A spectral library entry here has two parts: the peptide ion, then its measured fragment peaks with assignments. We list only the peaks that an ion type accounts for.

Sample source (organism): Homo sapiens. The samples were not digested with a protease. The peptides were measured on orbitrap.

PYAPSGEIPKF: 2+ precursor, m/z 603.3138
136.076 100 <imm Y>
233.128 64 <a2>
86.097 60 <imm L/I>
261.123 49 <b2>
120.081 43 <imm F>
391.234 39 <y3>
874.467 35 <y8>
226.155 35 <internal PK>
371.155 22 <internal PSGE>
332.160 22 <b3>
945.503 20 <y9>
484.239 17 <internal PSGEI>
166.086 15 <y1>
84.081 11 <imm K-NH3>
1108.574 9 <y10>
277.154 8 <y2-NH3>
84.045 8 <imm E-H2O>
294.180 6 <y2>
702.311 5 <b7>
102.055 5 <imm E>
504.316 3 <y4>
437.739 3 <y8++>
777.424 2 <y7>
Estimated confidence: 99%